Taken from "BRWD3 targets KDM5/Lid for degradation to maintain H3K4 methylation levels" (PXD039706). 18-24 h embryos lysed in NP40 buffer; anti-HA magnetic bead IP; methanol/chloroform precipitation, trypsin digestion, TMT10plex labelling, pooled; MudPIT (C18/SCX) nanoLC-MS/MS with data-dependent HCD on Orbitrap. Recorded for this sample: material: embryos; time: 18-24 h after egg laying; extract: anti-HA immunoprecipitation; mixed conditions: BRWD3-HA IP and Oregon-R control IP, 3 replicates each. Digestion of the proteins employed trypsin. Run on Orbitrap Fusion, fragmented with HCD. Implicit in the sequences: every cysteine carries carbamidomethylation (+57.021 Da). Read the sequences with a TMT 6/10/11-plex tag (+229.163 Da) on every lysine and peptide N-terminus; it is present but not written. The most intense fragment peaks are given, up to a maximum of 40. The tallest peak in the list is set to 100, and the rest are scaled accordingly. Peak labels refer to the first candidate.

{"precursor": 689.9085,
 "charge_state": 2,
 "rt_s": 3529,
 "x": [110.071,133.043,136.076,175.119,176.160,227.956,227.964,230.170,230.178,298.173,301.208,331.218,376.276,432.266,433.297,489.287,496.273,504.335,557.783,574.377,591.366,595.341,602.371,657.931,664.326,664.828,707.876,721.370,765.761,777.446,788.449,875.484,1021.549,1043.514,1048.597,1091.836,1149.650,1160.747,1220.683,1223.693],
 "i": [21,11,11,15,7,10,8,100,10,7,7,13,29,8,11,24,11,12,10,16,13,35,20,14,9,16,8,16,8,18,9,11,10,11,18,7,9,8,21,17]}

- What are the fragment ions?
  whole tag	230.170
b1	331.218
y1	376.276
b2	432.266
b3	489.287
y2	504.335
a4	574.377
y3	591.366
b4	602.371
y4	777.446
b5	788.449
b6	875.484
y7	1048.597

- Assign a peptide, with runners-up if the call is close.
  TTGIWSQK (99%)

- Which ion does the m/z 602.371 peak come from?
  The peak at m/z 602.371 is assigned to b4, which represents the first 4 residues (TTGI), charge 1+.

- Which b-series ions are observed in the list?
  b1, b2, b3, b4, b5 and b6.

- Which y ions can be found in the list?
  y1, y2, y3, y4 and y7.